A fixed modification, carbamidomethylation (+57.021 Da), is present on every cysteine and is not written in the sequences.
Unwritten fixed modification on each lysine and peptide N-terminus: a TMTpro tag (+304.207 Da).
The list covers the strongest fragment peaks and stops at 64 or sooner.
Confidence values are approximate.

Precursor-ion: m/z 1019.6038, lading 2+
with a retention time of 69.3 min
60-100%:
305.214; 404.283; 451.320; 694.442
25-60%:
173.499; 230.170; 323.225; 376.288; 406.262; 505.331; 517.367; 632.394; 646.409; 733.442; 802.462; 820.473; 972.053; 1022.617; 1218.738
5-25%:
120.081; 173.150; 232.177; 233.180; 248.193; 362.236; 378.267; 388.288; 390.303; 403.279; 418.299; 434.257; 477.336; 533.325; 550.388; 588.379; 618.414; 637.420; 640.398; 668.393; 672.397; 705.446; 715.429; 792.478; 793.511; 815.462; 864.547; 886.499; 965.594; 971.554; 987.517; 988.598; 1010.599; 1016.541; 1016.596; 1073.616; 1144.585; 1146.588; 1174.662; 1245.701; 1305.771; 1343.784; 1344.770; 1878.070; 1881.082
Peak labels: tag ion (305.214), a1 (376.288), b1 (404.283), y1 (451.320), b2 (517.367), y2 (550.388), a3 (618.414), y3 (637.420), b3 (646.409), y4 (694.442), a4 (705.446), b4-H2O (715.429), b4 (733.442), a5 (792.478), y5 (793.511), b5-H2O (802.462), b5 (820.473), y6 (864.547), y7 (965.594), a7 (988.598), precursor-H2O²⁺ (1010.599), b7 (1016.596), y8 (1022.617), b8 (1073.616), b9 (1174.662), y10 (1218.738), b10 (1245.701), y11 (1305.771), b11 (1344.770)
Proposed peptide: VLESSPVGTAVGSVK (prob. 0.99)
PTMs: only the fixed ones
Matched intensity: 62%
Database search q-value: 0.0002
Protein match: Cadherin 10 (Cdh10, F1LR98)
Organism: Rattus norvegicus
Observed mass: 2037.193 Da

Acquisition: Sample source (organism): Rattus norvegicus. Sample conditions: material: whole brain. Digestion: trypsin. Fragmentation was carried out by HCD, with Orbitrap Fusion as the instrument.